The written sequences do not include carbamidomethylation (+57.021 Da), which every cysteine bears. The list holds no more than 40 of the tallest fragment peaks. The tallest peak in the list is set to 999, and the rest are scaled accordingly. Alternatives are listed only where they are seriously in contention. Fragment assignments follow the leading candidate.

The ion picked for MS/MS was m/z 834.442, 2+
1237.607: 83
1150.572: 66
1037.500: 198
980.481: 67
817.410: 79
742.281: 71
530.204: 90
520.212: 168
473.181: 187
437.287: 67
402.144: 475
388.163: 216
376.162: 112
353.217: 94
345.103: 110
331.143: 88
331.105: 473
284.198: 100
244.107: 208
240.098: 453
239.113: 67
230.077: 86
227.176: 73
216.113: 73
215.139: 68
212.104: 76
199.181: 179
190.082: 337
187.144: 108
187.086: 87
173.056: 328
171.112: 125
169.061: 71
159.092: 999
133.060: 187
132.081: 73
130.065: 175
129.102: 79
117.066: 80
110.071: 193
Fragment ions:
817.410 y7
980.481 y8
1037.500 y9
1150.572 y10
1237.607 y11
171.112 b2
284.198 b3
First choice: VALFSLGYQTDAVQR (prob. 0.90)
Modified residues: none; Chemical formula: C75H118N20O23; Intensity explained: 10%; Bonds covered: 7 of 14; Order taken from the database: V1-A2, Q9-R15

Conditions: Proteolysis: trypsin. The instrument used was Orbitrap Fusion. Fragment m/z values are singly charged equivalents where a charge could be assigned, and as recorded otherwise.